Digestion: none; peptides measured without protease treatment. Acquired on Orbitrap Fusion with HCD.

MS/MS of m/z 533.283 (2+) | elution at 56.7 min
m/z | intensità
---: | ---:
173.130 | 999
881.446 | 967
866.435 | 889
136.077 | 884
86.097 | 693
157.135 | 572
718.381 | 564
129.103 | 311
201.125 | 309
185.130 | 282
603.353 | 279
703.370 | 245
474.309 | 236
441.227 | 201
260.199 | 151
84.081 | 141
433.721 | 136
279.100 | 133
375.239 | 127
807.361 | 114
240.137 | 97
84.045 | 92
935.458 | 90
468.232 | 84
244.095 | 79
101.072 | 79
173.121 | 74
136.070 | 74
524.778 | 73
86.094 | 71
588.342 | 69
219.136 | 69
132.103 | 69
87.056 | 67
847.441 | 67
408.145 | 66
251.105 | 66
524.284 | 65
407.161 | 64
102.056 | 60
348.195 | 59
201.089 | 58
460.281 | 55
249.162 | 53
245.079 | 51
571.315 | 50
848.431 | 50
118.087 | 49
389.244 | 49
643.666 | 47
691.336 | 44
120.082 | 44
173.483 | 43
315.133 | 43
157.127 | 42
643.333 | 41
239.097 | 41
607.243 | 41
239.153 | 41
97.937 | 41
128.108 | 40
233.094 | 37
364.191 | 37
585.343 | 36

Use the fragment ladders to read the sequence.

Precursor: m/z 533.283; charge: 2+; neutral mass: 1064.551 Da.

Reading the y ions from the C-terminus, with water plus a proton (19.018) as the start:
y1 118.087: +99.069 = V
y2 219.136: +101.049 = T
y3 375.239: +156.103 = R
y4 474.309: +99.070 = V
y5 603.353: +129.044 = E
y6 718.381: +115.028 = D
y7 881.446: +163.065 = Y
Interval from the last y ion to the full peptide (MH+): 184.11 = a gap that could be A + L/I

The b-ion series, read from the N-terminus, with a start of 1.007 (one proton):
b2 185.130: +184.123 = a gap that could be A + L/I
b3 348.195: +163.065 = Y
b 691.336: +343.141 = residues left unassigned
b 847.441: +156.105 = R
Step from the final b ion to the whole peptide (MH+ - H2O): 200.11 = a gap that could be L/I + S, or T + V

Result: (184.123 Da)YDEVRTV, incomplete where a mass is shown.

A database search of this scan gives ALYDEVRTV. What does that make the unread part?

AL accounts for the 184.123 gap (calc. 184.121).
Peptide mass: 1064.550 Da (calculated).

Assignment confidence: confident, 99%
Labelled peaks:
* 118.09 = y1+ +V
* 219.14 = y2+ +T
* 375.24 = y3+ +R
* 474.31 = y4+ +V
* 603.35 = y5+ +E
* 718.38 = y6+ +D
* 881.45 = y7+ +Y
* 441.23 = y7++
* 185.13 = b2+ +AL
* 348.20 = b3+ +Y
* 691.34 = b6+ +DEV
* 847.44 = b7+ +R
* 201.13 = y2-H2O+
* 585.34 = y5-H2O+
* 157.14 = a2+
* 524.28 = parent-H2O++
* 524.78 = parent-NH3++
* 245.08 = DE internal
* 251.11 = YD-CO internal
* 279.10 = YD internal
* 408.15 = YDE internal
* 84.05 = imm E-H2O
* 86.10 = imm L/I
* 102.06 = imm E
* 136.08 = imm Y
Likely interfering peptide: SLYDQAEKL (2+, m/z 533.78): y1+ 132.10, y2+ 260.20, b3+ 364.19, y3+ 389.24, y4+ 460.28, y5+ 588.34, y6+ 703.37, b7+ 807.36, y7+ 866.44, b8+ 935.46